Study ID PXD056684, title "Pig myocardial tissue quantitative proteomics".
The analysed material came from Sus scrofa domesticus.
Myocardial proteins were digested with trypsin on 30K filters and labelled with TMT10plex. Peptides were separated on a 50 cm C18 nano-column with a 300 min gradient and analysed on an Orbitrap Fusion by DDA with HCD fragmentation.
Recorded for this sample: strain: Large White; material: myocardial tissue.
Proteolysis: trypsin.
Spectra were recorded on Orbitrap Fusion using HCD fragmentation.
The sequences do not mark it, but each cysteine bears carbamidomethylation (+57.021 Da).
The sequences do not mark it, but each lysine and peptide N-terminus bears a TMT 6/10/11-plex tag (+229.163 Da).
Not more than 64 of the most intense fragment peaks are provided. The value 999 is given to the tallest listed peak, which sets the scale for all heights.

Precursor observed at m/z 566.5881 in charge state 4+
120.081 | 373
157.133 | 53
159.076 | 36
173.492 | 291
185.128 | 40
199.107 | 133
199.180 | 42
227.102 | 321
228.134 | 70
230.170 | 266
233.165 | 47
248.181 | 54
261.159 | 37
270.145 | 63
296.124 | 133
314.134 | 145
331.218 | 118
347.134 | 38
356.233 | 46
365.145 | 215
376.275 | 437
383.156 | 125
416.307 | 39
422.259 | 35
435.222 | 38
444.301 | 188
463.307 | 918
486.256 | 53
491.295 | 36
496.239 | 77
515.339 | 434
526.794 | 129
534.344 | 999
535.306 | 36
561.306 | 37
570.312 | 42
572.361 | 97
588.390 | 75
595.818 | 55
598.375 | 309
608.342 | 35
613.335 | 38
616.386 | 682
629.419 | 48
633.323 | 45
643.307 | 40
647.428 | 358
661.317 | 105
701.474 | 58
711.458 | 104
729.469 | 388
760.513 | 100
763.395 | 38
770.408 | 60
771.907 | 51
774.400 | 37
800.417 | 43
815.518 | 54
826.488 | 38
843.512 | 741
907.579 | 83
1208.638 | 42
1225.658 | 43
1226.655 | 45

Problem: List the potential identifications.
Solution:
#1 TLATLNPESSLFIIASK, 99%

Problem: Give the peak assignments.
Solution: y3 = 534.344, y2 = 463.307, b6 = 843.512, b4 = 616.386, y1 = 376.275, b3 = 515.339, b5 = 729.469, Imm-F = 120.081, y4 = 647.428, int PE = 227.102, b4-H2O = 598.375, whole tag = 230.170, b2 = 444.301, int PES = 314.134, int PE-CO = 199.107, int PES-H2O = 296.124, b1 = 331.218, int PESSLF = 661.317, b5-H2O = 711.458, y5 = 760.513, y6 = 907.579, a4 = 588.390, int LN = 228.134, a5 = 701.474, a6 = 815.518, int LA-CO = 157.133, y4-H2O = 629.419, int LF-CO = 233.165, b10-NH3 = 1226.655, b10-H2O = 1225.658, int LA = 185.128, a2 = 416.307, int SSLF = 435.222, b6-NH3 = 826.488, int LF = 261.159, int AS = 159.076

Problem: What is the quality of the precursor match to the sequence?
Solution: With a calculated m/z of 566.5883, the error comes to -0.3 ppm.

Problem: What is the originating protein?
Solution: Glucose-6-phosphate isomerase (GPI, P08059), residues 195 to 211 (shared; other genes: 1).